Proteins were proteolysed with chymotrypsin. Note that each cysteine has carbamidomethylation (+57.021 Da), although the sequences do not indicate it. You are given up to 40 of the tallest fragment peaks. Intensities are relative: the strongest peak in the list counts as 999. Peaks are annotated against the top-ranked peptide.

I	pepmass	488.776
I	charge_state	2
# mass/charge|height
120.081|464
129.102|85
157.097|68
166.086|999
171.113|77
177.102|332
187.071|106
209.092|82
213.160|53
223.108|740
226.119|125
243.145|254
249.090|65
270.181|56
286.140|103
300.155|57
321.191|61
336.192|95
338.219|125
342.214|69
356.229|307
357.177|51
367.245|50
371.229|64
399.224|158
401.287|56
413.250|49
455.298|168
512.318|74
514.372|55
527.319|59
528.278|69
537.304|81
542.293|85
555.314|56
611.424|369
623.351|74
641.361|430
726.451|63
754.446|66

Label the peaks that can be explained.
166.086: y1+, 223.108: y2+, 336.192: y3+, 243.145: b2+, 356.229: b3+, 455.298: b4+, 512.318: b5+, 641.361: b6+, 754.446: b7+, 226.119: b2-NH3+, 338.219: b3-H2O+, 623.351: b6-H2O+, 726.451: a7+, 129.102: VG-CO internal, 157.097: VG internal, 171.113: IG internal, 187.071: GE internal, 213.160: IV internal, 270.181: IVG internal, 286.140: VGE internal, 300.155: GEI internal, 357.177: GEIG internal, 399.224: IVGE internal, 120.081: immonium F

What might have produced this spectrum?
1. NKIVGEIGF - 0.99

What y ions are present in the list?
y1, y2 and y3.

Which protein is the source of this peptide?
Probable citrate synthase, mitochondrial (cts-1, P34575), residues 315 to 323.

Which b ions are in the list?
b2, b3, b4, b5, b6 and b7.